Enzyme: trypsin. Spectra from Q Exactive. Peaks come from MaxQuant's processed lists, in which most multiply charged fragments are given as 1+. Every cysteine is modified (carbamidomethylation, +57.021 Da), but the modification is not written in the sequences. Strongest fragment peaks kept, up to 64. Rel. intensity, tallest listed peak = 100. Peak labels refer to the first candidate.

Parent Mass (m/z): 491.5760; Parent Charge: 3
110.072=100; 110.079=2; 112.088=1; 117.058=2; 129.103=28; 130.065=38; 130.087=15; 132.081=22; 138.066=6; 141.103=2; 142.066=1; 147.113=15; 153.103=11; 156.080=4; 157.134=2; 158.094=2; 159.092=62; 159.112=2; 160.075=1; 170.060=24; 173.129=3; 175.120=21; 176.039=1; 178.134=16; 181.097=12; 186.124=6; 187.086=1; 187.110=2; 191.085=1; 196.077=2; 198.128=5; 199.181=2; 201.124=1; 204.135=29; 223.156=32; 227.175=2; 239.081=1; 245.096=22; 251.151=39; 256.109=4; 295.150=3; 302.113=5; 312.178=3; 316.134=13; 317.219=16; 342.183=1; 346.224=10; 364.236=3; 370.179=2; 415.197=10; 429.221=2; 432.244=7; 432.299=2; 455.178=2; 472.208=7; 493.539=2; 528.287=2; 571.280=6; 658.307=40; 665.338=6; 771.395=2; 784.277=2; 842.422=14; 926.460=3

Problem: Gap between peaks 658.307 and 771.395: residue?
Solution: Observed 113.088, residue mass 113.084, matched to leucine or isoleucine (L/I).

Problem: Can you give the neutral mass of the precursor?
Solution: 1471.706 Da, found by subtracting 1.00728 from the m/z and multiplying the difference by 3.

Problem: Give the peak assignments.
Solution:
175.120,y1 +R
312.178,y2 +H
472.208,y3 +C
571.280,y4 +V
658.307,y5 +S
771.395,y6 +L
842.422,y7 +A
158.094,y1-17
295.150,y2-17
455.178,y3-17
256.109,b2-18
316.134,internal PM(ox)A
110.072,immonium H
112.088,immonium R-17
159.092,immonium W

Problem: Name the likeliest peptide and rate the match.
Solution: WSLPM(ox)ALSVCHR
Confidence: 0.99
Next best: none found